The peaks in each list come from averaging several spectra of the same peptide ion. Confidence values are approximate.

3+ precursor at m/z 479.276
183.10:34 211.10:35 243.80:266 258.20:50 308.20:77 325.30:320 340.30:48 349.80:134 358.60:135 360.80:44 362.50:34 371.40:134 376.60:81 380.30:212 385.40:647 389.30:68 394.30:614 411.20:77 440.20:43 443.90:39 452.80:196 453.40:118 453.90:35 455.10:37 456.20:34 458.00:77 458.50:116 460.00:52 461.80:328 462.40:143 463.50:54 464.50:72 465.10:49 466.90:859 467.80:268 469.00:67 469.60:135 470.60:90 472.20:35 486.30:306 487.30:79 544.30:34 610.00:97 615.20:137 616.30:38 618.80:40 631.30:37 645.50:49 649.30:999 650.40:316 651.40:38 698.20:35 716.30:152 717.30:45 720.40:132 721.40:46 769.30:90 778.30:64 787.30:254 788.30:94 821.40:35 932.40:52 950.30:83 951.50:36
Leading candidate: VRPQAPATSGARPK, 90%
PTMs: none
Theoretical neutral mass: 1434.8055 Da
Order not fixed by the main ion series: V1-P6, S9-P13
Interpreted peaks:
183.10 34 none
211.10 35 none
243.80 266 none
258.20 50 none
308.20 77 y6^2
325.30 320 b6^2
340.30 48 none
349.80 134 y7-18^2
358.60 135 y7^2
360.80 44 b7^2
362.50 34 none
371.40 134 none
376.60 81 none
380.30 212 none
385.40 647 none
389.30 68 none
394.30 614 y8^2
411.20 77 b8^2
440.20 43 none
443.90 39 none
452.80 196 none
453.40 118 none
453.90 35 none
455.10 37 none
456.20 34 none
458.00 77 none
458.50 116 none
460.00 52 none
461.80 328 none
462.40 143 none
463.50 54 none
464.50 72 none
465.10 49 none
466.90 859 none
467.80 268 none
469.00 67 none
469.60 135 none
470.60 90 none
472.20 35 none
486.30 306 none
487.30 79 none
544.30 34 none
610.00 97 none
615.20 137 y6
616.30 38 y6+i
618.80 40 none
631.30 37 b6-18
645.50 49 b13^2
649.30 999 b6
650.40 316 b6+i
651.40 38 none
698.20 35 none
716.30 152 y7
717.30 45 y7+i
720.40 132 b7
721.40 46 b7+i
769.30 90 y8-18
778.30 64 none
787.30 254 y8
788.30 94 y8+i
821.40 35 b8
932.40 52 none
950.30 83 none
951.50 36 none

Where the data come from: Sampled organism(s): Rattus norvegicus. Fragmentation by CID. Expect fragment mass errors of up to 0.5 m/z.